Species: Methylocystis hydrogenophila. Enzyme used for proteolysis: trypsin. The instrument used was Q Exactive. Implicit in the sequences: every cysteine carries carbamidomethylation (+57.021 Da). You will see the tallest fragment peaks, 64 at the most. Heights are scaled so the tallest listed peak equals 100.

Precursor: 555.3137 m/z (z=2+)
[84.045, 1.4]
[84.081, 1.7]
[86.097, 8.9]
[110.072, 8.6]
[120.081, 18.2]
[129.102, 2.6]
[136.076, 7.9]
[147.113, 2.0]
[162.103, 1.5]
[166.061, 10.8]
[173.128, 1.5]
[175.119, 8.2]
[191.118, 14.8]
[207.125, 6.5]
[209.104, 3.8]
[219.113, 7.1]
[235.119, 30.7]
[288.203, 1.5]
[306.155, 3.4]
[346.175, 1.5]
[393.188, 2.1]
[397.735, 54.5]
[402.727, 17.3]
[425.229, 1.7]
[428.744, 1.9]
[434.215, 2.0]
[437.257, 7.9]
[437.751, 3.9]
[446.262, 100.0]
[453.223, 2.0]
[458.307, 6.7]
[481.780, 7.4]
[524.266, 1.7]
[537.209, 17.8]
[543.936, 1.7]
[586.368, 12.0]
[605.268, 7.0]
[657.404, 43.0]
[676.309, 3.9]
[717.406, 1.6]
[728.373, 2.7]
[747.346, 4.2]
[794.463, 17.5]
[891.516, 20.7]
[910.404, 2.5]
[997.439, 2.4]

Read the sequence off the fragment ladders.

In neutral form, the 2+ precursor at m/z 555.3137 has a mass of 1108.613 Da.

The y ions, taken from the C-terminus, build up from water plus a proton (19.018):
y1 175.119: +156.101 = R
y2 288.203: +113.084 = L/I
y4 458.307: +170.104 = tentatively A + V, or G + L/I, order unknown
y5 586.368: +128.061 = Q
y6 657.404: +71.036 = A
y7 794.463: +137.059 = H
y8 891.516: +97.053 = P
From the last y ion to the intact peptide (MH+): 218.10 = tentatively A + F, order unknown

For the b series, read from the N-terminus and start from a proton (1.007):
b2 219.113: +218.106 = tentatively A + F, order unknown
b4 453.223: +234.110 = tentatively A + Y, or F + S, or H + P, order unknown
b5 524.266: +71.043 = A

These steps get as far as <gap 218.106>PHAQ<gap 170.104>LR, leaving the gaps open. Mass does not tell L from I, so L stands for either.

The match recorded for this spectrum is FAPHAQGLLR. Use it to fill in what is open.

- FA: calculated 218.106, observed 218.106
- GL: calculated 170.106, observed 170.104
Total: 1108.614 Da calculated, 1108.613 Da from the precursor.

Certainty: 0.99
Assigned peaks:
- 175.119: y1+
- 288.203: y2+
- 458.307: y4+
- 586.368: y5+
- 657.404: y6+
- 794.463: y7+
- 397.735: y7++
- 891.516: y8+
- 446.262: y8++
- 481.780: y9++
- 219.113: b2+
- 453.223: b4+
- 524.266: b5+
- 437.751: y8-NH3++
- 191.118: a2+
- 425.229: a4+
- 207.125: internal PH-CO
- 209.104: internal HA
- 235.119: internal PH
- 306.155: internal APH
- 434.215: internal PHAQ
- 84.045: Imm-Q-NH3
- 86.097: Imm-L/I
- 110.072: Imm-H
- 120.081: Imm-F